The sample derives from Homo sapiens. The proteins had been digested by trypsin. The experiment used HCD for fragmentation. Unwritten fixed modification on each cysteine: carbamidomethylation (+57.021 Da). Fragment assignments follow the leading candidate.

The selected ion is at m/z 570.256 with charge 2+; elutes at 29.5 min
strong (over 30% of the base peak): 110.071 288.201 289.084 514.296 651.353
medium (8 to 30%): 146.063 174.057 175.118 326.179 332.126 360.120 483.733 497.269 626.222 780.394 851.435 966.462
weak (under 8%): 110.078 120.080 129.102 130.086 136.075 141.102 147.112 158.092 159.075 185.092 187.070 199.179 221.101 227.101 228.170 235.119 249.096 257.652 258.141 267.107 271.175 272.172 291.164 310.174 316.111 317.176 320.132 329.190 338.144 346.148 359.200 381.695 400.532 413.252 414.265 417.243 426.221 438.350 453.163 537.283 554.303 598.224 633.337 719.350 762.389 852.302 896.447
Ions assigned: 175.118 = y1 +R | 288.201 = y2 +L | 417.243 = y3 +E | 514.296 = y4 +P | 257.652 = y4++ | 651.353 = y5 +H | 326.179 = y5++ | 780.394 = y6 +E | 851.435 = y7 +A | 426.221 = y7++ | 966.462 = y8 +D | 483.733 = y8++ | 174.057 = b1 +(ac)-M | 289.084 = b2 +D | 360.120 = b3 +A | 626.222 = b5 +EH | 158.092 = y1-NH3 | 271.175 = y2-NH3 | 497.269 = y4-NH3 | 633.337 = y5-H2O | 317.176 = y5-H2O++ | 762.389 = y6-H2O | 381.695 = y6-H2O++ | 146.063 = a1 | 332.126 = a3 | 598.224 = a5 | 159.075 = int DA-CO | 187.070 = int DA | 227.101 = int PE | 235.119 = int HP | 249.096 = int EH-H2O | 267.107 = int EH | 316.111 = int DAE | 320.132 = int AEH-H2O | 338.144 = int AEH | 110.071 = immonium H
Top hit: (ac)-MDAEHPELR
Posterior probability: 99%
Mods: acetylation on the N-terminus; Elemental formula: C47H74N14O17S; Monoisotopic mass: 1138.5077 Da; Matched intensity: 86%; Bonds covered: 8 of 8; Protein match: Secernin-1 (SCRN1, Q12765)